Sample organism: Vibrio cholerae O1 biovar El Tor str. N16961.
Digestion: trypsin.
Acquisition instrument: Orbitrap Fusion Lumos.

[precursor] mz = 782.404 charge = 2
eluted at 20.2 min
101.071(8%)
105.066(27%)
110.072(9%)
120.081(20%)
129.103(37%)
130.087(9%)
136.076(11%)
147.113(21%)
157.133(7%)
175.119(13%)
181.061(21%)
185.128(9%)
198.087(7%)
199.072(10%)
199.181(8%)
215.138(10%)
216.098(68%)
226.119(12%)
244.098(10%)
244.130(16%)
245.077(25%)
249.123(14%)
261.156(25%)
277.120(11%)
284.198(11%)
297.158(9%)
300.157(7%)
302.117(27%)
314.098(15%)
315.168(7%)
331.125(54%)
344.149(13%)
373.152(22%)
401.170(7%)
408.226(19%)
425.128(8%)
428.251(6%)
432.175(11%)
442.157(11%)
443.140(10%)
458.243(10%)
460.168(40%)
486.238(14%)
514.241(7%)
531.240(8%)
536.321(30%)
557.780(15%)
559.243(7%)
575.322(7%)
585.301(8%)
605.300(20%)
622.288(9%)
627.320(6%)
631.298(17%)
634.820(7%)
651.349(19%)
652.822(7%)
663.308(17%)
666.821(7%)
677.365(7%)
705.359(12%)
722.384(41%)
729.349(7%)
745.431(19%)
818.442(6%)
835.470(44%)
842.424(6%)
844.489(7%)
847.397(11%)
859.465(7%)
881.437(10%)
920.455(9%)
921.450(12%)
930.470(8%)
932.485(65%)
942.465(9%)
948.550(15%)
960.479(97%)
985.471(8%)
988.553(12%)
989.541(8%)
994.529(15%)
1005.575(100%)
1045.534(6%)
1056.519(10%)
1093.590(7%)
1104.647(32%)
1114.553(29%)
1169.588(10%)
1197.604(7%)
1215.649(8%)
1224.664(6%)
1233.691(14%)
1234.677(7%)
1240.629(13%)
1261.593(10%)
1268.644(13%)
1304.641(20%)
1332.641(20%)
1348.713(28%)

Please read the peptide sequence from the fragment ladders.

From precursor m/z 782.404 and charge 2+, the neutral mass comes to 1562.793 Da.

y series, read from the C-terminus, starting from water plus a proton (19.018):
y1 147.113: +128.095 = K
y2 261.156: +114.043 = N
y3 408.226: +147.070 = F
y4 536.321: +128.095 = K
y5 651.349: +115.028 = D
y6 722.384: +71.035 = A
y7 835.470: +113.086 = L/I
y8 948.550: +113.080 = L/I
y9 1005.575: +57.025 = G
y10 1104.647: +99.072 = V
y11 1233.691: +129.044 = E
y12 1348.713: +115.022 = D
Intact peptide (MH+) less the final y ion: 215.09 = possibly N + T, or Q + S

b ladder as read from the N-terminus, with a proton (1.007) as the base:
b2 216.098: +215.091 = possibly N + T, or Q + S
b3 331.125: +115.027 = D
b4 460.168: +129.043 = E
b5 559.243: +99.075 = V
b7 729.349: +170.106 = possibly A + V, or G + L/I
b8 842.424: +113.075 = L/I

Together the steps give <gap 215.091>DEVGLLADKFNK, with each open stretch written as its mass. L is written for L/I.

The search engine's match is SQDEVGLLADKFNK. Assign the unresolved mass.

215.091: SQ, 215.091 by calculation
Whole peptide: calculated 1562.794 Da, measured 1562.793.

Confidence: 0.99
Explained peaks:
m/z 1005.575: y9
m/z 216.098: b2
m/z 331.125: b3
m/z 835.470: y7
m/z 722.384: y6
m/z 460.168: b4
m/z 129.103: y1-H2O
m/z 1104.647: y10
m/z 536.321: y4
m/z 1348.713: y12
m/z 245.077: internal DE
m/z 261.156: y2
m/z 147.113: y1
m/z 120.081: F immonium
m/z 651.349: y5
m/z 408.226: y3
m/z 244.130: y2-NH3
m/z 314.098: b3-NH3
m/z 948.550: y8
m/z 1233.691: y11
m/z 344.149: internal DEV
m/z 705.359: y6-NH3
m/z 988.553: y9-NH3
m/z 442.157: b4-H2O
m/z 432.175: a4
m/z 284.198: internal GLL
m/z 199.072: b2-NH3
m/z 443.140: b4-NH3
m/z 130.087: y1-NH3
m/z 185.128: internal LA
m/z 531.240: a5
m/z 101.071: Q immonium
m/z 157.133: internal LA-CO
m/z 315.168: internal ADK
m/z 729.349: b7
m/z 198.087: b2-H2O
m/z 401.170: internal DEVG
m/z 559.243: b5
m/z 300.157: internal LAD
m/z 428.251: internal LADK
m/z 842.424: b8
m/z 818.442: y7-NH3